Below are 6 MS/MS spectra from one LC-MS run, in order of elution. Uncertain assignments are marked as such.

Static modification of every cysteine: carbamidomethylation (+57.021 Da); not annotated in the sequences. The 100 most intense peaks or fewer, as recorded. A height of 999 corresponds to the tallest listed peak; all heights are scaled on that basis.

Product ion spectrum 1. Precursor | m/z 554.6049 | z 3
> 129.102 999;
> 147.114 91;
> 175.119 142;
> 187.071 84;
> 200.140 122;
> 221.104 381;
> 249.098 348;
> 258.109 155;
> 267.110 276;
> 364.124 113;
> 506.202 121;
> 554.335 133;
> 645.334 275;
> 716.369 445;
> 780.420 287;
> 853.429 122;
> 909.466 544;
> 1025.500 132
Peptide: EHDAALATHAEQVNR (90%)
Explained peaks:
| m/z | ion |
|---|---|
| 175.119 | y1 |
| 645.334 | y5 |
| 716.369 | y6 |
| 853.429 | y7 |
| 267.110 | b2 |
| 249.098 | b2-H2O |
| 364.124 | b3-H2O |
| 506.202 | b5-H2O |
| 187.071 | internal DA |
| 258.109 | internal EQ |

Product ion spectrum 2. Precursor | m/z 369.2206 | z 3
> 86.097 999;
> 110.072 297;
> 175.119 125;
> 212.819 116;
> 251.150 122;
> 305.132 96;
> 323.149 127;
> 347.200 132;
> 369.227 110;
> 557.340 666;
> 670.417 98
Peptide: LNAHLPLATR (90%)
Explained peaks:
| m/z | ion |
|---|---|
| 175.119 | y1 |
| 347.200 | y3 |
| 557.340 | y5 |
| 670.417 | y6 |
| 251.150 | internal HL |
| 323.149 | internal NAH |
| 86.097 | immonium L/I |
| 110.072 | immonium H |

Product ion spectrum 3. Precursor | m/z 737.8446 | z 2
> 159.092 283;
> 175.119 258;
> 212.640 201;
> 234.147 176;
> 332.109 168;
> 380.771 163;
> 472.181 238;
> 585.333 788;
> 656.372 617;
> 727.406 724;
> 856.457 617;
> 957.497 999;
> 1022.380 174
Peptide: ESDWTEAAPEALR (99%)
Explained peaks:
| m/z | ion |
|---|---|
| 175.119 | y1 |
| 585.333 | y5 |
| 656.372 | y6 |
| 727.406 | y7 |
| 856.457 | y8 |
| 957.497 | y9 |
| 332.109 | b3 |
| 159.092 | immonium W |

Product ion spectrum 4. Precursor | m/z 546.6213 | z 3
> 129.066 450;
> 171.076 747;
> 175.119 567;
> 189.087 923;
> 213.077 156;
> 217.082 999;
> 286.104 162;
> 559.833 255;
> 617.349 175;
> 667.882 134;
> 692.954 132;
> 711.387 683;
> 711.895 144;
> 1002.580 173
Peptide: TDSTDVLDRYILAR (90%)
Explained peaks:
| m/z | ion |
|---|---|
| 175.119 | y1 |
| 559.833 | y9 2+ |
| 617.349 | y10 2+ |
| 667.882 | y11 2+ |
| 711.387 | y12 2+ |
| 217.082 | b2 |
| 1002.580 | y8-NH3 |
| 286.104 | b3-H2O |
| 189.087 | a2 |

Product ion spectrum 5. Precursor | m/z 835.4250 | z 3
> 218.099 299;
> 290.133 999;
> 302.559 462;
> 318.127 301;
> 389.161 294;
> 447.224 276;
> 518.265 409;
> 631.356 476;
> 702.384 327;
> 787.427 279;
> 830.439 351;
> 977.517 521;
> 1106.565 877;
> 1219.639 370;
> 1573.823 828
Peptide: WMAASLGVDPEKIEFQAIASANR (99%)
Explained peaks:
| m/z | ion |
|---|---|
| 447.224 | y4 |
| 518.265 | y5 |
| 631.356 | y6 |
| 702.384 | y7 |
| 830.439 | y8 |
| 977.517 | y9 |
| 1106.565 | y10 |
| 1219.639 | y11 |
| 1573.823 | y14 |
| 787.427 | y14 2+ |
| 318.127 | b2 |
| 389.161 | b3 |
| 290.133 | a2 |

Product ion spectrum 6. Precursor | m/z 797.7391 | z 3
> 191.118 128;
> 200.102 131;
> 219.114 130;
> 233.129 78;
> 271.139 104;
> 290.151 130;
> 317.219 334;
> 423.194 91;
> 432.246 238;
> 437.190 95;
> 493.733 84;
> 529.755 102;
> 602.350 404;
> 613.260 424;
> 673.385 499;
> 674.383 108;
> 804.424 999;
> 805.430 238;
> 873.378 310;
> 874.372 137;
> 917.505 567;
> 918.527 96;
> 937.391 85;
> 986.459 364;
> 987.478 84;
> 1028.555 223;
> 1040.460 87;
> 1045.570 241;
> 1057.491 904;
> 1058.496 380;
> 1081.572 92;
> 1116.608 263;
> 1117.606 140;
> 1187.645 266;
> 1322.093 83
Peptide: APDASGNPYLAFAAQLMAGLDGIK (75%) / APDASGNPYLAFAAQLMAGIDGIK (25%)
Explained peaks (top candidate):
| m/z | ion |
|---|---|
| 317.219 | y3 |
| 432.246 | y4 |
| 602.350 | y6 |
| 673.385 | y7 |
| 804.424 | y8 |
| 917.505 | y9 |
| 1045.570 | y10 |
| 1116.608 | y11 |
| 1187.645 | y12 |
| 613.260 | b7 |
| 873.378 | b9 |
| 986.459 | b10 |
| 1057.491 | b11 |
| 1028.555 | y10-NH3 |
| 1040.460 | b11-NH3 |
| 191.118 | internal AF-CO |
| 200.102 | internal AQ |
| 219.114 | internal AF |
| 271.139 | internal AAQ |
| 290.151 | internal AFA |
| 674.383 | y7 13C |
| 805.430 | y8 13C |
| 1058.496 | b11 13C |
| 1117.606 | y11 13C |

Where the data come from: This one is from Microbacterium sp. Sample conditions: strain: Viu2A. Enzyme used for proteolysis: trypsin. Instrument used: Q Exactive HF.